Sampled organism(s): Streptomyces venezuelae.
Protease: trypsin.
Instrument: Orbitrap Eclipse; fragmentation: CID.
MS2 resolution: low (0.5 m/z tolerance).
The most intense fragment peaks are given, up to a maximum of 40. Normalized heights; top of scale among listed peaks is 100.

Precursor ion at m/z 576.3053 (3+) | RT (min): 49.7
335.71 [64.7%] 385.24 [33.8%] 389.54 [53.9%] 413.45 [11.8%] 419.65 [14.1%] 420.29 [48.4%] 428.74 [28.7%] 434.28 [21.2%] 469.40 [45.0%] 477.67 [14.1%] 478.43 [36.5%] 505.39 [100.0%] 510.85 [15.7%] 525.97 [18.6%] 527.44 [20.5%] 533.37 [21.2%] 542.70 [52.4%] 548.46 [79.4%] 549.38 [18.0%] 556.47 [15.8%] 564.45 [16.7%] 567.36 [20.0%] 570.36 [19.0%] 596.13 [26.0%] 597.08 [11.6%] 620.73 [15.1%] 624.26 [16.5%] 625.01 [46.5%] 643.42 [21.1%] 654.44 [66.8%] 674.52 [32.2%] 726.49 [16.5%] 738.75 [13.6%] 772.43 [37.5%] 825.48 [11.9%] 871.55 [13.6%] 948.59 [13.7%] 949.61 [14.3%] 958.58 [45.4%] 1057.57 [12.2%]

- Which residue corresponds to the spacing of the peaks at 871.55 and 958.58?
  Measured gap 87.03 versus residue mass 87.03: a match to serine (S).

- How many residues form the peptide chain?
  Residues: 13.

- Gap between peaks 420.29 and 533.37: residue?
  The gap is 113.08, which matches leucine or isoleucine (L/I), residue mass 113.08.

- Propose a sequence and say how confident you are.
  (+304.21)-DLHVSVEAENGPR [almost certain]

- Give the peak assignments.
  * 335.71 = b3++
* 385.24 = b4++
* 420.29 = b1
* 428.74 = b5++
* 469.40 = b6-H2O++
* 478.43 = b6++
* 505.39 = a2
* 533.37 = b2
* 542.70 = b7++
* 643.42 = y6
* 654.44 = y12++
* 772.43 = y7
* 871.55 = y8
* 958.58 = y9
* 1057.57 = y10

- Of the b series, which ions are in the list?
  b1, b2, b3, b4, b5, b6 and b7.